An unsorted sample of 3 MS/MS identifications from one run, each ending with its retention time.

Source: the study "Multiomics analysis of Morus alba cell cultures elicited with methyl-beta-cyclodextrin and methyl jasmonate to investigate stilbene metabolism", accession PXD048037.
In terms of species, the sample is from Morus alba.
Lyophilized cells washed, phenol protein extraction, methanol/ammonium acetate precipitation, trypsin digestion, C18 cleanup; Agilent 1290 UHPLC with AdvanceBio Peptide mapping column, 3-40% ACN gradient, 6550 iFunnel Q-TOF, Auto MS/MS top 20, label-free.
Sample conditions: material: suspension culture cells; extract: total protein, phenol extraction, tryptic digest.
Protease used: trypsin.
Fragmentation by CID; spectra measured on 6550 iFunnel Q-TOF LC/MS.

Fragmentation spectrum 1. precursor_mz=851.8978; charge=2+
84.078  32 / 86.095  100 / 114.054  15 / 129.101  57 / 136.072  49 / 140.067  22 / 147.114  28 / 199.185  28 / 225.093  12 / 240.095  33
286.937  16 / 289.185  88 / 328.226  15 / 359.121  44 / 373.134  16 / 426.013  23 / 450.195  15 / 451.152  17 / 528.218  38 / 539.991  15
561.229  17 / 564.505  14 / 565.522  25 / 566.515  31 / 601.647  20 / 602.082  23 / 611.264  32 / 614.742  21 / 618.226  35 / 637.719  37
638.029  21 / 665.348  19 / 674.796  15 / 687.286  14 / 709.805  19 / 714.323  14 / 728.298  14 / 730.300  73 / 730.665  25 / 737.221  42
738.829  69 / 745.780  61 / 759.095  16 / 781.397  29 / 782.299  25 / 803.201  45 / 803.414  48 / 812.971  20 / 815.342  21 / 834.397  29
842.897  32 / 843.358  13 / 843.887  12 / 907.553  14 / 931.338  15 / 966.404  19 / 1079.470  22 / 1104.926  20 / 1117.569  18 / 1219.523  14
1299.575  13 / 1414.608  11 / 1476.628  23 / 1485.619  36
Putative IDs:
- LLEQDN(+0.98)HDLGYDAAK: 0.95
Assignments:
84.078  32 <?> / 86.095  100 <Imm-L/I> / 114.054  15 <?> / 129.101  57 <y1-18> / 136.072  49 <?> / 140.067  22 <?> / 147.114  28 <y1> / 199.185  28 <?> / 225.093  12 <?> / 240.095  33 <?>
286.937  16 <?> / 289.185  88 <y3> / 328.226  15 <a3> / 359.121  44 <internal-QDN(+0.98)> / 373.134  16 <internal-EQD> / 426.013  23 <?> / 450.195  15 <?> / 451.152  17 <?> / 528.218  38 <?> / 539.991  15 <?>
561.229  17 <?> / 564.505  14 <?> / 565.522  25 <?> / 566.515  31 <?> / 601.647  20 <?> / 602.082  23 <?> / 611.264  32 <?> / 614.742  21 <?> / 618.226  35 <?> / 637.719  37 <?>
638.029  21 <?> / 665.348  19 <?> / 674.796  15 <?> / 687.286  14 <?> / 709.805  19 <?> / 714.323  14 <b6> / 728.298  14 <?> / 730.300  73 <y13-17^2> / 730.665  25 <?> / 737.221  42 <?>
738.829  69 <y13^2> / 745.780  61 <?> / 759.095  16 <?> / 781.397  29 <?> / 782.299  25 <?> / 803.201  45 <?> / 803.414  48 <?> / 812.971  20 <?> / 815.342  21 <?> / 834.397  29 <y8-18>
842.897  32 <p-18^2> / 843.358  13 <?> / 843.887  12 <?> / 907.553  14 <?> / 931.338  15 <?> / 966.404  19 <b8> / 1079.470  22 <?> / 1104.926  20 <?> / 1117.569  18 <?> / 1219.523  14 <y11>
1299.575  13 <b11> / 1414.608  11 <b12> / 1476.628  23 <y13> / 1485.619  36 <?>
Eluted at 36.5 min

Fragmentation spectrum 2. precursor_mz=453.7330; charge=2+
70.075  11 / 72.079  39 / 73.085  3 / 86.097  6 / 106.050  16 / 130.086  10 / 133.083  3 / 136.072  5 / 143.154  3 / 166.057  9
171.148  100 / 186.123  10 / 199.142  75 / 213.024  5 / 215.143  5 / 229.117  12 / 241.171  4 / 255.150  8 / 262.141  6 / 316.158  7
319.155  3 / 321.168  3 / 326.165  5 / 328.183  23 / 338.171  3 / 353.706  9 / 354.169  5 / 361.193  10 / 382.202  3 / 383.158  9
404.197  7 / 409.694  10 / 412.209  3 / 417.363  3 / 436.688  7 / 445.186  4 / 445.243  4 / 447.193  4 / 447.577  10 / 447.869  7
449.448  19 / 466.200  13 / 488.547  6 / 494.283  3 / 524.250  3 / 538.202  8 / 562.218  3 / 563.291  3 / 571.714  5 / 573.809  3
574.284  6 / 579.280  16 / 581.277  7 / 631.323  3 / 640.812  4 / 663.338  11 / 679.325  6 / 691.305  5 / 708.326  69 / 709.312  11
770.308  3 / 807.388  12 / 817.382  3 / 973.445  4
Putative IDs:
- VVELTCDK: 0.95
Assignments:
70.075  11 <?> / 72.079  39 <Imm-V> / 73.085  3 <?> / 86.097  6 <Imm-L/I> / 106.050  16 <?> / 130.086  10 <y1-17> / 133.083  3 <?> / 136.072  5 <?> / 143.154  3 <?> / 166.057  9 <?>
171.148  100 <a2> / 186.123  10 <?> / 199.142  75 <b2> / 213.024  5 <?> / 215.143  5 <?> / 229.117  12 <internal-VE> / 241.171  4 <?> / 255.150  8 <?> / 262.141  6 <y2> / 316.158  7 <?>
319.155  3 <?> / 321.168  3 <?> / 326.165  5 <?> / 328.183  23 <b3> / 338.171  3 <?> / 353.706  9 <?> / 354.169  5 <?> / 361.193  10 <?> / 382.202  3 <?> / 383.158  9 <?>
404.197  7 <y7^2> / 409.694  10 <?> / 412.209  3 <?> / 417.363  3 <?> / 436.688  7 <?> / 445.186  4 <?> / 445.243  4 <?> / 447.193  4 <internal-ELTC> / 447.577  10 <?> / 447.869  7 <?>
449.448  19 <?> / 466.200  13 <y4> / 488.547  6 <?> / 494.283  3 <?> / 524.250  3 <?> / 538.202  8 <?> / 562.218  3 <?> / 563.291  3 <?> / 571.714  5 <?> / 573.809  3 <?>
574.284  6 <?> / 579.280  16 <y5> / 581.277  7 <?> / 631.323  3 <?> / 640.812  4 <?> / 663.338  11 <?> / 679.325  6 <?> / 691.305  5 <y6-17> / 708.326  69 <y6> / 709.312  11 <?>
770.308  3 <?> / 807.388  12 <y7> / 817.382  3 <?> / 973.445  4 <?>
Eluted at 27.2 min

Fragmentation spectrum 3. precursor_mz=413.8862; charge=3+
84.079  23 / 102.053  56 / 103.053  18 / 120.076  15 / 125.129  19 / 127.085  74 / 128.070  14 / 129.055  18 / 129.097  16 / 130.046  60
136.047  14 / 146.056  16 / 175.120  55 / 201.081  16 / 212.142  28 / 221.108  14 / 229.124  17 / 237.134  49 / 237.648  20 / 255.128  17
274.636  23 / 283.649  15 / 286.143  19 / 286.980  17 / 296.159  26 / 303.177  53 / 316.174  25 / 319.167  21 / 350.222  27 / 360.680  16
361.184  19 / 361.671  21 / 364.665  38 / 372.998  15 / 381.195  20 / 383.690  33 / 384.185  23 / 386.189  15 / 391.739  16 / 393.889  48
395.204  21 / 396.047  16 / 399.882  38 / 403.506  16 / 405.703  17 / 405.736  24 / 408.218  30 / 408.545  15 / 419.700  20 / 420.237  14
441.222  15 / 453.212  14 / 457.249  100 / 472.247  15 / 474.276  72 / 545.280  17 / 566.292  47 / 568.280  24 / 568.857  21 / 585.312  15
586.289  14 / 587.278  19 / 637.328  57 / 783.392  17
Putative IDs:
- VHITDAEK(+43.01)QR: 0.90
Assignments:
84.079  23 <?> / 102.053  56 <Imm-E> / 103.053  18 <?> / 120.076  15 <?> / 125.129  19 <?> / 127.085  74 <?> / 128.070  14 <?> / 129.055  18 <?> / 129.097  16 <?> / 130.046  60 <?>
136.047  14 <?> / 146.056  16 <?> / 175.120  55 <y1> / 201.081  16 <?> / 212.142  28 <?> / 221.108  14 <?> / 229.124  17 <?> / 237.134  49 <b2> / 237.648  20 <?> / 255.128  17 <?>
274.636  23 <?> / 283.649  15 <b5^2> / 286.143  19 <?> / 286.980  17 <?> / 296.159  26 <?> / 303.177  53 <y2> / 316.174  25 <?> / 319.167  21 <b6^2> / 350.222  27 <b3> / 360.680  16 <?>
361.184  19 <?> / 361.671  21 <?> / 364.665  38 <?> / 372.998  15 <?> / 381.195  20 <?> / 383.690  33 <b7^2> / 384.185  23 <?> / 386.189  15 <y6-18^2> / 391.739  16 <?> / 393.889  48 <?>
395.204  21 <?> / 396.047  16 <?> / 399.882  38 <?> / 403.506  16 <?> / 405.703  17 <?> / 405.736  24 <?> / 408.218  30 <?> / 408.545  15 <?> / 419.700  20 <?> / 420.237  14 <?>
441.222  15 <?> / 453.212  14 <?> / 457.249  100 <y3-17> / 472.247  15 <?> / 474.276  72 <y3> / 545.280  17 <?> / 566.292  47 <b5> / 568.280  24 <?> / 568.857  21 <?> / 585.312  15 <y4-18>
586.289  14 <y4-17> / 587.278  19 <?> / 637.328  57 <b6> / 783.392  17 <?>
Eluted at 16.4 min